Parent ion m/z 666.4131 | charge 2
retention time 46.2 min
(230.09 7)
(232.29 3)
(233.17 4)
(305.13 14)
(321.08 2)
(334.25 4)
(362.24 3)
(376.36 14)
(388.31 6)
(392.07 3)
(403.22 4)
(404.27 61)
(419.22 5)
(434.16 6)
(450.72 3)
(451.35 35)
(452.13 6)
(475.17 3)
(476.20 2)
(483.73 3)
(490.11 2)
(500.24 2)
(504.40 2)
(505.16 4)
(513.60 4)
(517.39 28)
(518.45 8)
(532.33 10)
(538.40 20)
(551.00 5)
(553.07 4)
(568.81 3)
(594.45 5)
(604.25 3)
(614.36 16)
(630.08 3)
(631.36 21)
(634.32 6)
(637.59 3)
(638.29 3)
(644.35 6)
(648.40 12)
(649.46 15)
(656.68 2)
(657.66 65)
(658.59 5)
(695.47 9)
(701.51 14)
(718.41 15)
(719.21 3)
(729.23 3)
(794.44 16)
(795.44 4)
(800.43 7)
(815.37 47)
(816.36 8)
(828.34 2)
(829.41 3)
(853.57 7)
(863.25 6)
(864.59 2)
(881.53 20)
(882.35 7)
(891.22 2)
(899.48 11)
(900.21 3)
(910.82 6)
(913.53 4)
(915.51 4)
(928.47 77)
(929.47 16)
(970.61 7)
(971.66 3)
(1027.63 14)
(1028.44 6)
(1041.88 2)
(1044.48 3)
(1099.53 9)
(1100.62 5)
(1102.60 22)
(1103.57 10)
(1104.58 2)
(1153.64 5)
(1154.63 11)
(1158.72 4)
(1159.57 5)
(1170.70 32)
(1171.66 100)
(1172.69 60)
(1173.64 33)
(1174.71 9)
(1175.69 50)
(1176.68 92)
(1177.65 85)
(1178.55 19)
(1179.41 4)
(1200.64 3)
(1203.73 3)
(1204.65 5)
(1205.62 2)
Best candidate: (+304.21)-GGIYVSK(+304.21) - 90%
Mods: a TMTpro tag on the N-terminus and a TMTpro tag on K7; Calculated mass: 1330.8106 Da; Matched intensity: 17%; Bonds covered: 6 of 6; Protein match: Disks large homolog 5 (DLG5, Q8TDM6); Residues: 1370-1376; Species: Homo sapiens; Observed mass: 1330.812 Da
Identified fragments: 334.25: a1, 362.24: b1, 419.22: b2, 451.35: y1, 504.40: a3, 532.33: b3, 538.40: y2, 637.59: y3, 657.66: p-H2O++, 695.47: b4, 794.44: b5, 795.44: b5 iso1, 800.43: y4, 881.53: b6, 882.35: b6 iso1, 913.53: y5, 970.61: y6, 971.66: y6 iso1

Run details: Material from Homo sapiens was analysed. Recorded for this sample: strain: neuroblastoma cell line expressing inducible ALK-BirA*; material: cells; extract: streptavidin pull-down of biotinylated proteins. Proteolysis: trypsin. Instrument = Orbitrap Fusion Lumos; fragmentation = CID. Fragment m/z values are accurate only to about 0.5.